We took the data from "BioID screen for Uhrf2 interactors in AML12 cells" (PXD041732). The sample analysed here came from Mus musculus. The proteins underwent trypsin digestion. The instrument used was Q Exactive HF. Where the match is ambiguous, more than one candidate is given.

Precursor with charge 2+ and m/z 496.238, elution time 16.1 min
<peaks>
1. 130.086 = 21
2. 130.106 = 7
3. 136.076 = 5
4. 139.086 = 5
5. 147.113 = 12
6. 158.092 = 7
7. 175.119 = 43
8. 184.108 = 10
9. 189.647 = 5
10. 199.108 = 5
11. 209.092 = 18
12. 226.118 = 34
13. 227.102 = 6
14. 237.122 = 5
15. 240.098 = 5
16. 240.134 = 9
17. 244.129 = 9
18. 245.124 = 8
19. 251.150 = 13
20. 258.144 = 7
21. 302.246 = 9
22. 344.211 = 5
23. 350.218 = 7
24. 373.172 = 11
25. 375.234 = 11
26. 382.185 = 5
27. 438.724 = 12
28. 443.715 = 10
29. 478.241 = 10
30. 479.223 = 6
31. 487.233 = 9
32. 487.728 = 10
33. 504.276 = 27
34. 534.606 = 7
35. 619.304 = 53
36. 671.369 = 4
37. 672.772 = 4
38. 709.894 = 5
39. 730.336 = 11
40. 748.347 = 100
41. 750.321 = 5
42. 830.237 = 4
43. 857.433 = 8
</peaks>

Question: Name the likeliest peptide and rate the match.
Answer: DKEDEVTR
Est. probability: 0.99

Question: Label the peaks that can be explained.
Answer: [(175.119, "y1"), (375.234, "y3"), (504.276, "y4"), (619.304, "y5"), (748.347, "y6"), (438.724, "y7++"), (244.129, "b2"), (373.172, "b3"), (158.092, "y1-NH3"), (730.336, "y6-H2O"), (226.118, "b2-H2O"), (227.102, "b2-NH3"), (487.233, "p-H2O++"), (487.728, "p-NH3++"), (240.134, "int(KE-H2O)"), (258.144, "int(KE)")]

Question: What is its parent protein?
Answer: Lysine-specific demethylase 5A (Kdm5a, Q3UXZ9), residues 257 to 264.